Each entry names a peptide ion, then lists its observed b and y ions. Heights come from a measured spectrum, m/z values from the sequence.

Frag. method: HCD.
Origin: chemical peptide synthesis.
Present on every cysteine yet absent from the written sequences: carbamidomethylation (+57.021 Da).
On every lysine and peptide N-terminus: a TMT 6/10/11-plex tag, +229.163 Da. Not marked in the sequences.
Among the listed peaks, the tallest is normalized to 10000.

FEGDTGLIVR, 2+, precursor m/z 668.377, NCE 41
175.1190 : 8999 "y1"
274.1874 : 1200 "y2"
377.2386 : 2300 "b1"
387.2714 : 600 "y3"
500.3555 : 300 "y4"
506.2812 : 2200 "b2"
557.3770 : 1100 "y5"
563.3027 : 900 "b3"
658.4246 : 10000 "y6"
678.3297 : 5200 "b4"
773.4516 : 300 "y7"
779.3773 : 1400 "b5"
830.4730 : 2400 "y8"
836.3987 : 9800 "b6"
949.4828 : 5298 "b7"
959.5156 : 1400 "y9"
1062.5669 : 1000 "b8"

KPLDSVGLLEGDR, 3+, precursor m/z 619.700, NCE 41
175.1190 : 7300 "y1"
290.1459 : 200 "y2"
294.2177 : 2500 "b1^2"
342.7441 : 500 "b2^2"
347.1674 : 3601 "y3"
399.2861 : 900 "b3^2"
456.7996 : 10000 "b4^2"
476.2100 : 900 "y4"
500.3156 : 3501 "b5^2"
549.8498 : 1500 "b6^2"
578.3605 : 7598 "b7^2"
587.4281 : 2100 "b1"
589.2940 : 1300 "y5"
634.9026 : 2000 "b8^2"
691.4446 : 300 "b9^2"
702.3781 : 500 "y6"
755.9659 : 200 "b10^2"
759.3995 : 2700 "y7"
841.9901 : 300 "b12^2"
858.4680 : 700 "y8"
912.5919 : 600 "b4"
945.5000 : 4199 "y9"
999.6239 : 400 "b5"
1060.5270 : 1100 "y10"
1098.6923 : 100 "b6"
1155.7137 : 500 "b7"
1173.6110 : 400 "y11"
1268.7979 : 100 "b8"
1270.6637 : 3201 "y12"

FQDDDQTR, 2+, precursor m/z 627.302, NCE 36
175.1190 : 5098 "y1"
276.1666 : 700 "y2"
377.2386 : 2500 "b1"
404.2252 : 10000 "y3"
505.2972 : 900 "b2"
519.2521 : 5601 "y4"
620.3242 : 4900 "b3"
634.2791 : 4399 "y5"
735.3511 : 5200 "b4"
749.3060 : 800 "y6"
850.3781 : 7202 "b5"
877.3646 : 1899 "y7"
978.4366 : 2100 "b6"
1079.4843 : 2300 "b7"